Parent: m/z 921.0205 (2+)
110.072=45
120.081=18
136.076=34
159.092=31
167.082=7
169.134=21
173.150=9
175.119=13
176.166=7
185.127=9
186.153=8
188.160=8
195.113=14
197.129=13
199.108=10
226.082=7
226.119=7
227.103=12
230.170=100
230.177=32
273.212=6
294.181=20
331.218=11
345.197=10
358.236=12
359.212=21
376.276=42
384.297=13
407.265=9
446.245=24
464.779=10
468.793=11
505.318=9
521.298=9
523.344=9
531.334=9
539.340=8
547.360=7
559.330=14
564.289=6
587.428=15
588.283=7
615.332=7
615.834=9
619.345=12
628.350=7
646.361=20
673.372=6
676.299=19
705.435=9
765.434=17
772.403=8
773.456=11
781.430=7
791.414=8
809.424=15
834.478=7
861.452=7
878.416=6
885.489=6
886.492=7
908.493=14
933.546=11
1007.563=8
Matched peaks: 376.28: y1; 505.32: y2; 705.44: y4; 834.48: y5; 933.55: y6; 359.21: b1; 446.25: b2; 559.33: b3; 646.36: b4; 809.42: b5; 908.49: b6; 1007.56: b7; 628.35: b4-H2O; 791.41: b5-H2O; 331.22: a1; 531.33: a3; 781.43: a5; 136.08: imm. Y; 230.17: whole tag
Leading candidate: [TMT6plex]-ESLSYVVESIEK[TMT6plex]
Match probability: 99%
Mods: a TMT 6/10/11-plex tag on the N-terminus and a TMT 6/10/11-plex tag on K12; Theoretical neutral mass: 1840.0235 Da; Precursor mass error: +1.6 ppm; Bond coverage: 10 of 11; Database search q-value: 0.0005; Taxon: Homo sapiens; Order not fixed by the main ion series: S9-I10
Probably mixed in: [TMT6plex]-DENLALYVENQFR, 2+, precursor 920.48. Ions: 175.12: y1; 564.29: y4; 588.28: b3; 772.40: b5; 885.49: b6

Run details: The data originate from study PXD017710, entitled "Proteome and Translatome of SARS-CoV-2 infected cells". Biological source: Homo sapiens. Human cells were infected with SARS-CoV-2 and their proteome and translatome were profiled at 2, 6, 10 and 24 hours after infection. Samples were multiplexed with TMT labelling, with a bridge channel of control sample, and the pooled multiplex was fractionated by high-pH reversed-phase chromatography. Conditions of this sample: run type: fraction series; material: cells; fraction: 3. The peptides come from proteins digested with trypsin. Which instrument and fragmentation? Q Exactive HF and HCD.